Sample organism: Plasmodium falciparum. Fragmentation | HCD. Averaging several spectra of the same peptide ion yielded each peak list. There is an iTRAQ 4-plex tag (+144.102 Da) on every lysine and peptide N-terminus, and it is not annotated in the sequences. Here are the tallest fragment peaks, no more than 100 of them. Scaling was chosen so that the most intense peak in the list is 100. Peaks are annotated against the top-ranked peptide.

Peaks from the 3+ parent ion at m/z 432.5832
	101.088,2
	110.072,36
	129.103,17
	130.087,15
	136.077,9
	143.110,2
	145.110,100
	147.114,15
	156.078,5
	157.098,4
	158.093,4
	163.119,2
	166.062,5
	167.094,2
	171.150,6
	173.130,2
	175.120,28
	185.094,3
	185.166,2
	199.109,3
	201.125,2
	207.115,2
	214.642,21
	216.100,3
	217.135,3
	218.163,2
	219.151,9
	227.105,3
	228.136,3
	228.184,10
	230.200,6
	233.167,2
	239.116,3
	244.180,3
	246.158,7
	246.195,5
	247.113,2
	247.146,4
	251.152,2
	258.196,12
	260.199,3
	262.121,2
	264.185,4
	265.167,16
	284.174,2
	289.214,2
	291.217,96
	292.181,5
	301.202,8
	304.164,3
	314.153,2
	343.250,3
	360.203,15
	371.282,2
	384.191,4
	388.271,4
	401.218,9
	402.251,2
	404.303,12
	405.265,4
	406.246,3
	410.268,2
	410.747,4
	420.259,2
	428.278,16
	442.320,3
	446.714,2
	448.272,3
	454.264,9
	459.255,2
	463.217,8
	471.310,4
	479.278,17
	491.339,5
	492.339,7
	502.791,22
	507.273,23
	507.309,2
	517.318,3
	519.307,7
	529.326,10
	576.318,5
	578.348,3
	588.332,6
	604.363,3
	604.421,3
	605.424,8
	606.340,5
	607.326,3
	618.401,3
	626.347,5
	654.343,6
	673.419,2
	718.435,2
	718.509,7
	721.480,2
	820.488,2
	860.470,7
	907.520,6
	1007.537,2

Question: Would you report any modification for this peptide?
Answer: No.

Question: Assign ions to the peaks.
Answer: 110.072 is H immonium; 145.110 is cleaved tag; 214.642 is y2^2; 218.163 is a1; 246.158 is b1; 265.167 is y3^2; 291.217 is y1; 360.203 is b2; 410.268 is y2-H2O; 428.278 is y2; 479.278 is a3; 507.273 is b3; 529.326 is y3; 626.347 is a4; 654.343 is b4

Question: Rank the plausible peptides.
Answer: TNFFLTHK (prob. 99%)

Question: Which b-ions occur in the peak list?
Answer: b1, b2, b3 and b4.

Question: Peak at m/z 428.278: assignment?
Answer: The ion observed at m/z 428.278 is y2. It represents the last 2 residues (HK), charge 1+.

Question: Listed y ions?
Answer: y1, y2 and y3.